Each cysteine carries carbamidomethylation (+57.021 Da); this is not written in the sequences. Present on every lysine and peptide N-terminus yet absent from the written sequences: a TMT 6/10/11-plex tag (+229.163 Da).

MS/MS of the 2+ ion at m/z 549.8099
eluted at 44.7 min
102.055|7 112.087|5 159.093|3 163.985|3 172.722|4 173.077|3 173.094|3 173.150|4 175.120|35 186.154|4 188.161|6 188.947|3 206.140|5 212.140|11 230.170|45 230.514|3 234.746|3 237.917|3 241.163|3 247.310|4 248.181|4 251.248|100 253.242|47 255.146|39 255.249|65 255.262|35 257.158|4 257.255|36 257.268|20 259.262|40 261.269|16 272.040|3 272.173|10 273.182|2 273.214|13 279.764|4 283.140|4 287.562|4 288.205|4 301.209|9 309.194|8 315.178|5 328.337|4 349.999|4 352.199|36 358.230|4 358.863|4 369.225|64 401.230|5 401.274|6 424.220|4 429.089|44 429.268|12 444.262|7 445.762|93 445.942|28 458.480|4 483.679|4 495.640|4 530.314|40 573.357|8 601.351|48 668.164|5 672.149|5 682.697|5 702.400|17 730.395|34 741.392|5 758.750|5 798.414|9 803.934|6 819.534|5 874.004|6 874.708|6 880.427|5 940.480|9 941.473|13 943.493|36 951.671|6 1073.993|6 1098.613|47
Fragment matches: imm(E) (102.055), imm(R-NH3) (112.087), y1+ (175.120), whole tag (230.170), y2-NH3+ (255.146), y2+ (272.173), a1+ (273.214), b1+ (301.209), y3-NH3+ (352.199), b2+ (358.230), y3+ (369.225), a3+ (401.274), b3+ (429.268), b4+ (530.314), a5+ (573.357), b5+ (601.351), a6+ (702.400), b6+ (730.395), y7+ (741.392), y8+ (798.414), parent+ (1098.613)
Proposed peptide: AGATAEPPR, probability 99%
PTMs: only the fixed ones
Mass error: +1.9 ppm
Explained intensity: 39%
Specificity: one end was not made by the enzyme

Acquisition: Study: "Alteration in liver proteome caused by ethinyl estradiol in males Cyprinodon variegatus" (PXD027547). This one is from Cyprinodon variegatus. Conditions of this sample: run type: fraction series; material: liver; sex: male; TMT mix: 5 ethinyl estradiol 100 ng/L pools and 5 solvent control (DMSO) pools; time: 7 days exposure. Proteins were cut into peptides with trypsin. Analysis was carried out on LTQ Orbitrap Elite.